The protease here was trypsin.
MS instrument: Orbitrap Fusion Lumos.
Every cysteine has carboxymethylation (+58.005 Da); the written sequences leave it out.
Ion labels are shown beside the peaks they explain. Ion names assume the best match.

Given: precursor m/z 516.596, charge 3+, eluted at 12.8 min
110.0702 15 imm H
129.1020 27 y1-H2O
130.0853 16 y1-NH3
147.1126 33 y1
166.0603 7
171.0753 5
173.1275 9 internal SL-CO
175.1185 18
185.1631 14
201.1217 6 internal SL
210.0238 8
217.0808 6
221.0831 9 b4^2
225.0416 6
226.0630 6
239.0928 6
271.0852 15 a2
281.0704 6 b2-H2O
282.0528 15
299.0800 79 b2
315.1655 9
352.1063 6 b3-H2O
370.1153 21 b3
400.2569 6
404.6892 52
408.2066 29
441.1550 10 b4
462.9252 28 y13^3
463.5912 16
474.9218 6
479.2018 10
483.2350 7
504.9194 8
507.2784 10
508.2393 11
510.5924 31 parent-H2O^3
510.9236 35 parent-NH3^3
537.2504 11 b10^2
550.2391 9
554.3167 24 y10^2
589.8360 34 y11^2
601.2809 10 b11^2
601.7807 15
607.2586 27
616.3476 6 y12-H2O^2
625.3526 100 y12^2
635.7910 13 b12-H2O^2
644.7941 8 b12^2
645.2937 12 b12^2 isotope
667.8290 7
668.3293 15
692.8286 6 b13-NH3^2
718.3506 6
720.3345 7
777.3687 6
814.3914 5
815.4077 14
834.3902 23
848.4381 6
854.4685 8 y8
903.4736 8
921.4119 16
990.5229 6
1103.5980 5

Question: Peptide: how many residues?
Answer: Number of residues: 14.

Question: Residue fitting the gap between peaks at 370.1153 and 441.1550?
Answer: That is a gap of 71.0397, so it matches alanine (A) (residue mass 71.0371).

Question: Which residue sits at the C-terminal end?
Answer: Lysine (K).

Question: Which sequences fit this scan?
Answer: CHAAPRPNPAQSLK
How sure: 0.99